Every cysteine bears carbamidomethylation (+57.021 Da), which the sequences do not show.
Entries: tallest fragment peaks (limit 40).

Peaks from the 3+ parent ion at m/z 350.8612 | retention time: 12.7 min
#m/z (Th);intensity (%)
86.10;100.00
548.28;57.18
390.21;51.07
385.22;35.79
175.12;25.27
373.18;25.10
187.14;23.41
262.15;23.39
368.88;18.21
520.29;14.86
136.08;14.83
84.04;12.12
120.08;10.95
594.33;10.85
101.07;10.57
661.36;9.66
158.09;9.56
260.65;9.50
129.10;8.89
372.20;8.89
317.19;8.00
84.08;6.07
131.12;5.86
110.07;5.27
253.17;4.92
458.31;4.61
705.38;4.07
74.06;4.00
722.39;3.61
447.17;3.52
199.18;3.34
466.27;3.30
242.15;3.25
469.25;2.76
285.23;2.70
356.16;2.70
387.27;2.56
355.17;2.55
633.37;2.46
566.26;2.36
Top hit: IRDYLQSR
Reliability: 0.99
Mods: none
Calculated mass: 1049.5618 Da
Precursor mass error: -0.0 ppm
Backbone bonds with an ion: 6 of 7
Order taken from the database: R2-D3
Labelled peaks: 84.04: imm Q-NH3, 86.10: imm L/I, 101.07: imm Q, 136.08: imm Y, 158.09: y1-NH3, 175.12: y1, 242.15: LQ internal, 253.17: b2-NH3, 262.15: y2, 372.20: y3-H2O, 373.18: y3-NH3, 385.22: b3, 390.21: y3, 469.25: y7 2+, 520.29: a4, 548.28: b4, 633.37: a5, 661.36: b5

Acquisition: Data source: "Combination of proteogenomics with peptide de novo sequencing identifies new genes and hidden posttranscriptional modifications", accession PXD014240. Derived from Sordaria macrospora. Sample details: strain: R19027 (wild type); genotype: wild type; genome: PRJNA391581; material: mycelium; time: 7 days; medium: BMM liquid medium; method: trypsin digestion, pH 8. Cleaved with trypsin.